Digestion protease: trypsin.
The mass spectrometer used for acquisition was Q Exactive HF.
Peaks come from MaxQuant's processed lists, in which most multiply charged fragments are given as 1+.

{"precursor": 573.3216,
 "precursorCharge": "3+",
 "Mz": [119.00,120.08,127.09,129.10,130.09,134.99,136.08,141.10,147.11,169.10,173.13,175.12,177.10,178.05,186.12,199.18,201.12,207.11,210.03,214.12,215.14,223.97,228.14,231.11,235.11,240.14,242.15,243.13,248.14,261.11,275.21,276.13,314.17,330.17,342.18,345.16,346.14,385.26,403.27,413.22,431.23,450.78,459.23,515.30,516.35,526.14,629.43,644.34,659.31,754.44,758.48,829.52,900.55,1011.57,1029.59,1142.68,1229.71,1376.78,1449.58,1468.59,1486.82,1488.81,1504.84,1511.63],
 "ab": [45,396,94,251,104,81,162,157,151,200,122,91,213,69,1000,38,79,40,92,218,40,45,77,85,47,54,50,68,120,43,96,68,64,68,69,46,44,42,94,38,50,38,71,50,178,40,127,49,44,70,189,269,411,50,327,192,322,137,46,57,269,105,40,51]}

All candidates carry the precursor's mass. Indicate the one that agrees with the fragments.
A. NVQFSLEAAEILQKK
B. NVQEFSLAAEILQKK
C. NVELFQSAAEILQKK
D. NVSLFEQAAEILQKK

Option A.

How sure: high
Annotation:
m/z 147.11: y1
m/z 275.21: y2
m/z 403.27: y3
m/z 516.35: y4
m/z 629.43: y5
m/z 758.48: y6
m/z 829.52: y7
m/z 900.55: y8
m/z 450.78: y8^2
m/z 1029.59: y9
m/z 515.30: y9^2
m/z 1142.68: y10
m/z 1229.71: y11
m/z 1376.78: y12
m/z 1504.84: y13
m/z 214.12: b2
m/z 342.18: b3
m/z 129.10: y1-H2O
m/z 130.09: y1-NH3
m/z 385.26: y3-H2O
m/z 1486.82: y13-H2O
m/z 186.12: a2
m/z 173.13: internal-SL-CO
m/z 201.12: internal-SL
m/z 207.11: internal-FS-CO
m/z 215.14: internal-LE-CO
m/z 228.14: internal-VQ
m/z 235.11: internal-FS
m/z 242.15: internal-LQ
m/z 243.13: internal-LE
m/z 248.14: internal-QF-CO
m/z 276.13: internal-QF
m/z 314.17: internal-LEA
m/z 120.08: imm(F)